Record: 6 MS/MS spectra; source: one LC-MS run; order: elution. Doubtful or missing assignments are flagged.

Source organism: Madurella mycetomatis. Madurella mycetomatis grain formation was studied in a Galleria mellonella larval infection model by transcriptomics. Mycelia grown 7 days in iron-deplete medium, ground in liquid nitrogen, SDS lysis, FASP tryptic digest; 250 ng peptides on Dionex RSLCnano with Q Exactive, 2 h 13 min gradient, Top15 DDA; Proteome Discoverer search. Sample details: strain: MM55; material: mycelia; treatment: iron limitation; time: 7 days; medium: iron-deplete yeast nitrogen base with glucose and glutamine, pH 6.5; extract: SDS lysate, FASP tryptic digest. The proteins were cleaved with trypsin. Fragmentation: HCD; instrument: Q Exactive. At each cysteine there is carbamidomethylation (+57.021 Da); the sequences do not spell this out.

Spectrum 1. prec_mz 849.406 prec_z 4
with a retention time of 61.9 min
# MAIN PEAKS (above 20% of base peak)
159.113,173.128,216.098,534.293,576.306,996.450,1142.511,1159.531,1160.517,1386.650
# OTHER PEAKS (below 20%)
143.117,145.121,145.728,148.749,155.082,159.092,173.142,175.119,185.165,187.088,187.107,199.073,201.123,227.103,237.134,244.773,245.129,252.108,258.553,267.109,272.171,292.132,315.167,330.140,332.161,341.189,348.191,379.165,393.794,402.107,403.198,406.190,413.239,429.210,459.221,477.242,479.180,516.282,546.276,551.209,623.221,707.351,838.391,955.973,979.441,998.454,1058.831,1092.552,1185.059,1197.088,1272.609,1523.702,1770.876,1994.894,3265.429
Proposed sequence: TVNTNVIHENGLAEYDVHNLYGTMMSVQSR at M+2 (prob. 65%) / TVNTNVIHEN(+0.98)GLAEYDVHNLYGTMMSVQSR at M+1 (prob. 20%)
Protein match: Probable alpha/beta-glucosidase agdC (MMYC01_206961, A0A175VXC6)
Species: Madurella mycetomatis
Precursor neutral mass: 3393.595 Da (M+2 peak)
Marked peaks, taking the likeliest candidate: 173.13 (a2); 216.10 (int NT); 576.31 (y5); 1159.53 (y10); 1386.65 (y12); 159.11 (int SV-CO); 201.12 (b2); 707.35 (y6); 1272.61 (y11); 330.14 (int NTN); 1523.70 (y13); 429.21 (int VNTN); 838.39 (y7); 979.44 (y9-NH3); 315.17 (b3); 175.12 (y1); 479.18 (int AEYD); 267.11 (int HE); 237.13 (int VH); 252.11 (int HN); 187.11 (int SV)

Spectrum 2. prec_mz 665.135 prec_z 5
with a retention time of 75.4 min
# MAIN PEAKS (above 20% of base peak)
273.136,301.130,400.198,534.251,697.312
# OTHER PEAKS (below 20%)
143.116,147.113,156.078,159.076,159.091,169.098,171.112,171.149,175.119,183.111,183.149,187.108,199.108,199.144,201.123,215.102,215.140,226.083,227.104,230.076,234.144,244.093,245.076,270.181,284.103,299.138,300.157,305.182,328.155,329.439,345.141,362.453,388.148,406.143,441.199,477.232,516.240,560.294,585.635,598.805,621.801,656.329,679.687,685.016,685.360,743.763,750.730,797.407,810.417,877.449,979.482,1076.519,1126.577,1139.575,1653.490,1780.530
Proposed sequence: VDEPIKDILDGIHNGHIEGLTQDLYGGDASK at M+2 (prob. 90%)
PTMs: none
Protein match: Fatty acid synthase subunit beta (MMYC01_208574, A0A175W241)
Species: Madurella mycetomatis
Precursor neutral mass: 3320.639 Da (M+2 peak)
Marked peaks: 697.31 (y7); 534.25 (y6); 685.02 (b19(3+)); 305.18 (y3); 877.45 (b16(2+)); 234.14 (y2); 477.23 (y5); 230.08 (int GGD); 345.14 (int TQD); 215.10 (b2); 797.41 (b7); 147.11 (y1); 244.09 (int GDA); 441.20 (b4); 516.24 (y6-H2O); 300.16 (int IEG); 187.11 (a2)

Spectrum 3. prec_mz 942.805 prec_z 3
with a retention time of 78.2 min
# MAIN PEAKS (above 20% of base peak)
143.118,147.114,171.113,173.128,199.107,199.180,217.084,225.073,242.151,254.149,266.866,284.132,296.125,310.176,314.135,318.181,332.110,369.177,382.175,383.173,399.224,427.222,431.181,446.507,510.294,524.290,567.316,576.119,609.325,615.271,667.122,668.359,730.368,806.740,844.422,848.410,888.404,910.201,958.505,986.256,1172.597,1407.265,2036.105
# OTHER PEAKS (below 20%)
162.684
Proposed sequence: SLPTDIQLAGETDDVVNTINYGTVYK (prob. 90%)
PTMs: none
Protein match: dihydroneopterin aldolase (MMYC01_208281, A0A175VRK2)
Species: Madurella mycetomatis
Precursor neutral mass: 2825.393 Da
Marked peaks: 314.14 (int PTD); 844.42 (y7); 332.11 (int TDD); 730.37 (y6); 668.36 (int PTDIQL); 399.22 (b4); 1172.60 (y10); 310.18 (y2); 609.33 (b6-H2O); 173.13 (a2); 567.32 (y5); 427.22 (int LPTD); 242.15 (int LAG); 510.29 (y4); 431.18 (int TDDV); 296.13 (int PTD-H2O); 147.11 (y1)

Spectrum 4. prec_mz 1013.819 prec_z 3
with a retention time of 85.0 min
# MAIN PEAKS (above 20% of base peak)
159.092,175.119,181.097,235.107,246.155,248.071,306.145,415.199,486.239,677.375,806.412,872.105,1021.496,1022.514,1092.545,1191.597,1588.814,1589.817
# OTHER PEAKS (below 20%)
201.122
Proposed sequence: DIWAVGDCAVAGYAPTAQVASQEGNFLAR at M+2 (prob. 85%)
PTMs: only the fixed ones
Protein match: NADH:ubiquinone reductase (non-electrogenic) (MMYC01_207624, A0A175VVH3)
Species: Madurella mycetomatis
Precursor neutral mass: 3038.435 Da (M+2 peak)
Marked peaks: 1092.55 (y10); 159.09 (immonium W); 486.24 (b4); 415.20 (b3); 1589.82 (y15 isotope); 1191.60 (y11); 1588.81 (y15); 806.41 (y7); 1021.50 (y9); 235.11 (int YA); 677.38 (y6); 175.12 (y1); 246.16 (y2); 201.12 (a2)

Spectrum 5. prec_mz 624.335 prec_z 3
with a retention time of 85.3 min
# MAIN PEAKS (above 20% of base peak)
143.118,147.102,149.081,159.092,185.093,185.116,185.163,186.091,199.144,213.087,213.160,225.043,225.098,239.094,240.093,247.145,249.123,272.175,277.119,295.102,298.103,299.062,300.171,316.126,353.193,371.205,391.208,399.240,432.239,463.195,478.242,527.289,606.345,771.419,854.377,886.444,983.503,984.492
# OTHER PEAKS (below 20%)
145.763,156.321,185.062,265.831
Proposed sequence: FEWLVVIPDFPGVHSK at M+1 (prob. 90%)
PTMs: none
Protein match: Protein YciI (MMYC01_201113, A0A175WGC9)
Species: Madurella mycetomatis
Precursor neutral mass: 1869.983 Da (M+1 peak)
Marked peaks: 159.09 (immonium W); 771.42 (y7); 249.12 (a2); 983.50 (y9); 399.24 (int WLV); 371.21 (y3); 527.29 (y5); 277.12 (b2); 463.20 (b3); 353.19 (y3-H2O); 391.21 (int PGVH); 478.24 (int PGVHS); 886.44 (y8); 606.35 (y6-H2O)

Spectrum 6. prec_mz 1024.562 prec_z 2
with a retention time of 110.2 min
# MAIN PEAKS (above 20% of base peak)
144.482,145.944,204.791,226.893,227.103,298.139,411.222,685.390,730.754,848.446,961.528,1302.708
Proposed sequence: KGDTVAIYLPMIPEALVAF (prob. 60%)
Precursor neutral mass: 2047.109 Da
Marked peaks: 298.14 (int PEA); 227.10 (int PE); 1302.71 (b12); 961.53 (b9); 848.45 (b8); 685.39 (b7); 411.22 (int IPEA)